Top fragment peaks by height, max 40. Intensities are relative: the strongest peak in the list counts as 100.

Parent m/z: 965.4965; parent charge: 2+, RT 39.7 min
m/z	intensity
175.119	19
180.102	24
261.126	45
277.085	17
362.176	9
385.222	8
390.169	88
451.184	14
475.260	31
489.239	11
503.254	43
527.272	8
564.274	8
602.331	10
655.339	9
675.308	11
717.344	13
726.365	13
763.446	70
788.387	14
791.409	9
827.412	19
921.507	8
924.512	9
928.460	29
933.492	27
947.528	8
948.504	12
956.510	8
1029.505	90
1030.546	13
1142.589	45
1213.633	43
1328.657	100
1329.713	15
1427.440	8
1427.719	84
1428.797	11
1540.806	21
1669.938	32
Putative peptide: IM(+15.99)EIVDAITTTAQSHQR (strong)
Modifications: oxidation on M2
Formula: C80H136N24O29S
Error: +8.2 ppm
Observed mass: 1928.978 Da
Annotated peaks:
175.119	19	y1
180.102	24	n/a
261.126	45	b2
277.085	17	int(M(+15.99)E)
362.176	9	a3
385.222	8	n/a
390.169	88	b3
451.184	14	n/a
475.260	31	a4
489.239	11	int(M(+15.99)EIV)
503.254	43	b4
527.272	8	y4
564.274	8	n/a
602.331	10	b5
655.339	9	n/a
675.308	11	n/a
717.344	13	b6
726.365	13	y6
763.446	70	n/a
788.387	14	b7
791.409	9	n/a
827.412	19	y7
921.507	8	n/a
924.512	9	n/a
928.460	29	y8
933.492	27	parent-CH4SO²⁺
947.528	8	n/a
948.504	12	n/a
956.510	8	n/a
1029.505	90	y9
1030.546	13	n/a
1142.589	45	y10
1213.633	43	y11
1328.657	100	y12
1329.713	15	n/a
1427.440	8	n/a
1427.719	84	y13
1428.797	11	n/a
1540.806	21	y14
1669.938	32	n/a

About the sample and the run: The material is from Homo sapiens. Digested with trypsin. The fragmentation method was HCD.